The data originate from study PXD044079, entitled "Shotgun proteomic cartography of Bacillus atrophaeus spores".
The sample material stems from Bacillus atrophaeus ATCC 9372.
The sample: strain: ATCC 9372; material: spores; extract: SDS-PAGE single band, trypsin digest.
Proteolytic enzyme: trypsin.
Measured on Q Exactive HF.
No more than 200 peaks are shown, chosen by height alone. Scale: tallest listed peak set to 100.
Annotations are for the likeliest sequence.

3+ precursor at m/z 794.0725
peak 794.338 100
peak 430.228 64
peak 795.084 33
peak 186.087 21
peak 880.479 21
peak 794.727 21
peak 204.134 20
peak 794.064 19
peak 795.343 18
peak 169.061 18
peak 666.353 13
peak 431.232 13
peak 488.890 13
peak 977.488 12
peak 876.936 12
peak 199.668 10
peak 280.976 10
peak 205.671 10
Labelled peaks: 204.134 [y2], 430.228 [y4], 666.353 [y6], 880.479 [y8], 977.488 [y16^2], 186.087 [b2], 169.061 [b2-NH3], 794.064 [parent^3], 431.232 [y4 13C]
What it could be:
1. GQLKNYDKDQYFLTHVPEGK (confidence 90%)
Modifications: none; Calculated monoisotopic mass: 2379.1859 Da; Matched intensity: 47%; Protein: ATP-dependent zinc metalloprotease FtsH (ftsH, A0ABN3ZFS3); Protein positions: 65-84; Protein's organism: Bacillus atrophaeus; Observed mass: 2379.196 Da; Order taken from the database: G1-Q2, L3-K4, N5-F12, L13-T14, H15-V16, P17-E18, G19-K20